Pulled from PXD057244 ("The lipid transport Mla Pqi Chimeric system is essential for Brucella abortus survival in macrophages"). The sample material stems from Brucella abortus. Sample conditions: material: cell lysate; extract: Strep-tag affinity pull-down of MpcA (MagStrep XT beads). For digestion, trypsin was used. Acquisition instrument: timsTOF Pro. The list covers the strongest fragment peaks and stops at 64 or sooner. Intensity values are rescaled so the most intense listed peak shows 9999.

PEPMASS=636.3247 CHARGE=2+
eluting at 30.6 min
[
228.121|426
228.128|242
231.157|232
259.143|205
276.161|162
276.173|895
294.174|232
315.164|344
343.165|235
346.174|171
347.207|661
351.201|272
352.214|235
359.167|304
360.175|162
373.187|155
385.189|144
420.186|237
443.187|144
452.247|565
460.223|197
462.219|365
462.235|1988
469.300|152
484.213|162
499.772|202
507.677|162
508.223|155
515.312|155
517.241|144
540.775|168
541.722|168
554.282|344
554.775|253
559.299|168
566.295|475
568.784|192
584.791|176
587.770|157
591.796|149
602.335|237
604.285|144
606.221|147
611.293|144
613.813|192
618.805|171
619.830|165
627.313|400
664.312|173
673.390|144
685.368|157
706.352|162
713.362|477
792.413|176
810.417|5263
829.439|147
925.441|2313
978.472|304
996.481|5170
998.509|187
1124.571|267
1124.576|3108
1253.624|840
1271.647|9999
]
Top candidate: FKADPFNTGFK [confident]
Error: +0.2 ppm
Bonds covered: 9 of 10
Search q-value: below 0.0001
Organism: Brucella abortus
Order not shown by the fragments: F10-K11
Explained peaks: y3+ +GFK = 351.201 | y4+ +T = 452.247 | y5+ +N = 566.295 | y6+ +F = 713.362 | y7+ +P = 810.417 | y8+ +D = 925.441 | y9+ +A = 996.481 | y10+ +K = 1124.576 | b2+ +FK = 276.173 | b3+ +A = 347.207 | b4+ +D = 462.235 | b6+ +PF = 706.352 | b9+ +NTG = 978.472 | y7-H2O+ = 792.413 | y10-NH3++ = 554.282 | b2-NH3+ = 259.143 | prec-H2O++ = 627.313 | prec+ = 1271.647 | int(KAD) = 315.164 | int(FNTG) = 420.186 | int(PFNT) = 460.223 | int(PFNTG) = 517.241 | int(PFNTGF) = 664.312